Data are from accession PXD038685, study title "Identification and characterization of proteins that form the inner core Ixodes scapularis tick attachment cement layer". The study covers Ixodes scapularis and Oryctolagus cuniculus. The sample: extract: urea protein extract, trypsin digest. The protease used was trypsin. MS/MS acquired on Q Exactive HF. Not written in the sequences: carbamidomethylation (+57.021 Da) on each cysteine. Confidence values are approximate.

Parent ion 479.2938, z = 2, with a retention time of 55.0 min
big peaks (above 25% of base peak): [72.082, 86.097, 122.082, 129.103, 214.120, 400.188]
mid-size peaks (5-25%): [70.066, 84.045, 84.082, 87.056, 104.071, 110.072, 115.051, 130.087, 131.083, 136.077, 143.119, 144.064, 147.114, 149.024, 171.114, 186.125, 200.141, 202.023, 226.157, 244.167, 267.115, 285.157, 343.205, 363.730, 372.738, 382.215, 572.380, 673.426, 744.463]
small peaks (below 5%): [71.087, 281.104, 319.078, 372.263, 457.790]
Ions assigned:
147.11: y1 +K
244.17: y2 +P
372.26: y3 +K
572.38: y5 +SL
673.43: y6 +T
744.46: y7 +A
372.74: y7^2+
115.05: b1 +(+43.01)-A
214.12: b2 +V
285.16: b3 +A
129.10: y1-H2O
130.09: y1-NH3
226.16: y2-H2O
363.73: y7-H2O^2+
87.06: a1
186.13: a2
143.12: internal VA-CO
171.11: internal VA
70.07: imm. P
72.08: imm. V
84.08: imm. K-NH3
86.10: imm. L/I
Rank 1: (+43.01)-AVATSLKPK
Confidence: moderate
Other candidates: none
Measured neutral mass: 956.573 Da